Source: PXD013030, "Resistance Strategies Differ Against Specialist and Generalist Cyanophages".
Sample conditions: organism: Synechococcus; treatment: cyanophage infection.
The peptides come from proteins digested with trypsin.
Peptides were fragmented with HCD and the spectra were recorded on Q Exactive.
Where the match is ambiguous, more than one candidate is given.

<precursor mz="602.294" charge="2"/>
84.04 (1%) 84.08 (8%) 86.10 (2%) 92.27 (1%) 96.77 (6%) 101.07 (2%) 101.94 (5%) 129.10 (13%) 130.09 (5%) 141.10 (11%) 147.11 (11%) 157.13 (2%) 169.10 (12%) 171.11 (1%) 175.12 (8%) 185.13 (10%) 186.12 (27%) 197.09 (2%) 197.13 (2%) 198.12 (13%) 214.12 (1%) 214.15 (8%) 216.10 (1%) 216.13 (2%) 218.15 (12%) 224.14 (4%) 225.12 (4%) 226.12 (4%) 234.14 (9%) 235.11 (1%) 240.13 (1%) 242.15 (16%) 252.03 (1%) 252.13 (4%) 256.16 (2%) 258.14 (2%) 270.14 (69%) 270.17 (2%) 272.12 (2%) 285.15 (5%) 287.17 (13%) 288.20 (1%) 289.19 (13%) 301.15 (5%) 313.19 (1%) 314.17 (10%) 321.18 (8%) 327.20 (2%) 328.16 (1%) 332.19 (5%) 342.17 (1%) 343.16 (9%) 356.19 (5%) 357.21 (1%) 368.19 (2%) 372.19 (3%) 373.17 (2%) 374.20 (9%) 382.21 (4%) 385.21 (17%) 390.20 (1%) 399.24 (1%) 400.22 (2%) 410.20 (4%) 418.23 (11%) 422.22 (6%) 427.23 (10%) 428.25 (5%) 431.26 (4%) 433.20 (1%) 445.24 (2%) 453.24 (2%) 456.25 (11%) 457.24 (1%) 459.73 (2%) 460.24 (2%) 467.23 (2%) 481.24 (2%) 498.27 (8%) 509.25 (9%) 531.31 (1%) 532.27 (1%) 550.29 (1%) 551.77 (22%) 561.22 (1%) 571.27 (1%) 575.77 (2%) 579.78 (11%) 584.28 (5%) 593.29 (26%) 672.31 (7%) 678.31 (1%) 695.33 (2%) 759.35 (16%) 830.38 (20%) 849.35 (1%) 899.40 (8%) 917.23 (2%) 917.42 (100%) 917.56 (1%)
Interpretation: TK(+57.02)SASYSTSSK
Assignment confidence: 0.75
Runners-up: another sequence or form, 0.25
Interpreted peaks:
| m/z | ion |
|---|---|
| 84.08 | imm. K-NH3 |
| 129.10 | y1-H2O |
| 130.09 | y1-NH3 |
| 147.11 | y1 |
| 216.13 | y2-H2O |
| 234.14 | y2 |
| 270.14 | b2-NH3 |
| 287.17 | b2 |
| 321.18 | y3 |
| 356.19 | b3-H2O |
| 374.20 | b3 |
| 422.22 | y4 |
| 427.23 | b4-H2O |
| 445.24 | b4 |
| 509.25 | y5 |
| 532.27 | b5 |
| 551.77 | y10++ |
| 593.29 | precursor-H2O++ |
| 672.31 | y6 |
| 678.31 | b6-NH3 |
| 695.33 | b6 |
| 759.35 | y7 |
| 830.38 | y8 |
| 899.40 | y9-H2O |
| 917.42 | y9 |